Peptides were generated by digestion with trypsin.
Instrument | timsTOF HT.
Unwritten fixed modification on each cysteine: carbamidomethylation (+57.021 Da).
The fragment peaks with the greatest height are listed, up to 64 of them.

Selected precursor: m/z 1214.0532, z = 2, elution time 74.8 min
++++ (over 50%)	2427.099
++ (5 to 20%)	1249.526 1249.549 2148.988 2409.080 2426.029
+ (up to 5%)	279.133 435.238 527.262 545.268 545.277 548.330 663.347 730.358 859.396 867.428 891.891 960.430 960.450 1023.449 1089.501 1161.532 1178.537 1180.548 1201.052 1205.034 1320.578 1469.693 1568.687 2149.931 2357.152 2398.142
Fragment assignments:
279.13 y2 +PY
435.24 y3 +R
548.33 y4 +I
663.35 y5 +D
1023.45 y9
1249.55 y11 +PE
1320.58 y12 +A
1568.69 y14 +TF
545.28 b6
730.36 b8 +AN
859.40 b9 +E
960.45 b10 +T
1178.54 b12 +FA
2148.99 b21
527.26 b6-H2O
1089.50 b11-H2O
1161.53 b12-NH3
1205.03 precursor-H2O++
2427.10 precursor
Proposed sequence: AAAMTVANETFAPEGGDMDIRPY (very high, 99%)
Chemical formula: C104H159N27O36S2 | Precursor error: +1.5 ppm | Share of listed intensity explained: 78% | Cleavages seen: 11 of 22 | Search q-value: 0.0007 | Source protein: Internal (Core) protein (A0A6M4B765) | Residues: 613-635 | Measured neutral mass: 2426.092 Da | Specificity: one end was not made by the enzyme